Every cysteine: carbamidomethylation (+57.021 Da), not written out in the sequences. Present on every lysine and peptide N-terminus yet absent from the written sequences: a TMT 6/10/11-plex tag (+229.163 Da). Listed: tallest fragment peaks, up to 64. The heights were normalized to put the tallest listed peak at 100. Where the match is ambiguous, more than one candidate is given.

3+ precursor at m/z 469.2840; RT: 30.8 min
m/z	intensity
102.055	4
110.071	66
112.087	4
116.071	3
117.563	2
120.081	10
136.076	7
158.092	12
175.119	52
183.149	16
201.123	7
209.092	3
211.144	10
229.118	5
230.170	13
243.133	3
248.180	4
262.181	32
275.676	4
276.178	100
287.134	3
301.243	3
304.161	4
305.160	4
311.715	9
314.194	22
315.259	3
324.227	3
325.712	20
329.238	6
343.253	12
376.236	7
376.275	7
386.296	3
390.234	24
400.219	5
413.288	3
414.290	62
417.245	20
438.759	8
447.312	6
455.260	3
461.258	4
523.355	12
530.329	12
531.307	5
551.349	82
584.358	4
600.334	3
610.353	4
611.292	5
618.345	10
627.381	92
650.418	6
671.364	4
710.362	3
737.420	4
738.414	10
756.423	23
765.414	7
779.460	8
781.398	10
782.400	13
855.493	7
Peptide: LAHVEPILER
Confidence: 0.99
Mods: only the fixed ones | Monoisotopic mass: 1404.8292 Da | Precursor mass error: +0.7 ppm | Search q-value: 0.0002 | From protein: CBS domain-containing protein (DQK91_06255, A0A6P1ZJS4) | Position in protein: 91-100 | Taxon: Oceanidesulfovibrio marinus | Measured neutral mass: 1404.830 Da
Explained peaks: {"276.178": "b3++", "627.381": "y5+", "551.349": "b3+", "110.071": "imm(H)", "414.290": "b2+", "175.119": "y1+", "390.234": "b5++", "756.423": "y6+", "314.194": "y5++", "325.712": "b4++", "417.245": "y3+", "183.149": "internal PI-CO", "230.170": "intact tag", "343.253": "b1+", "523.355": "a3+", "158.092": "y1-NH3+", "530.329": "y4+", "211.144": "internal PI", "738.414": "y6-H2O+", "779.460": "b5+", "438.759": "b6++", "855.493": "y7+", "201.123": "internal VE-CO", "650.418": "b4+", "229.118": "internal VE", "400.219": "y3-NH3+", "112.087": "imm(R-NH3)", "304.161": "y2+", "102.055": "imm(E)", "610.353": "y5-NH3+", "315.259": "a1+", "243.133": "internal LE", "287.134": "y2-NH3+", "386.296": "a2+", "324.227": "internal PIL"}

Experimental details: Sample species: Oceanidesulfovibrio marinus. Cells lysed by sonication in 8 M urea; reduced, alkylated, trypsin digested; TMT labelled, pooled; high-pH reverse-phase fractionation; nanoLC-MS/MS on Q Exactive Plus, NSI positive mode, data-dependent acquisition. Sample conditions: run type: fraction series; strain: CS1; material: cells. Enzymatic digestion was performed using trypsin. Instrument = Q Exactive Plus; fragmentation = HCD.